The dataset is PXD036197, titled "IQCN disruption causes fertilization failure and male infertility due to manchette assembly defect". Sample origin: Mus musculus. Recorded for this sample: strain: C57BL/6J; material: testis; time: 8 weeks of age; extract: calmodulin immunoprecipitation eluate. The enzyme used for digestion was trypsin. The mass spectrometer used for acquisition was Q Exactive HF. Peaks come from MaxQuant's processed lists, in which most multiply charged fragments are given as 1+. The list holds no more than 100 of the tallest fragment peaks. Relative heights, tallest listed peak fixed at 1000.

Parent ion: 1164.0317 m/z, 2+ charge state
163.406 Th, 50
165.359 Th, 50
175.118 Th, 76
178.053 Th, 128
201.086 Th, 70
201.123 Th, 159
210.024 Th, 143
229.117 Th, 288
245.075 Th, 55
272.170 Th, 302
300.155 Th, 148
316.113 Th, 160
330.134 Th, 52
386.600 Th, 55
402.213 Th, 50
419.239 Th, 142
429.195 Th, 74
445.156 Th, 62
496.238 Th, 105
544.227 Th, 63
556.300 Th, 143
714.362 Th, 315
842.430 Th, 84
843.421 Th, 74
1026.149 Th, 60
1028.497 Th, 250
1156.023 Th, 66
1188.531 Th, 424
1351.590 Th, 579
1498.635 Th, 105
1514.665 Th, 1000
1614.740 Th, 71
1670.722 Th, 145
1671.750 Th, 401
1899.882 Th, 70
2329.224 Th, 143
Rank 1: VEAEDLGVYYCWQGTHFPGR
Assignment confidence: 98%
PTMs: none | Monoisotopic mass: 2326.0477 Da | Precursor mass error: +0.5 ppm | Backbone bonds with an ion: 10 of 19 | Source protein: Ig-like domain-containing protein (I6L998) | Location: 103-122 | Species: Mus musculus | Measured neutral mass: 2326.049 Da
What each peak is:
y1: 175.118
internal EA: 201.086
a2: 201.123
b2: 229.117
internal ED: 245.075
b3: 300.155
internal AED: 316.113
b4: 429.195
internal EAED: 445.156
b5: 544.227
y6: 714.362
y10: 1188.531
y11: 1351.590
y12: 1514.665
y14: 1670.722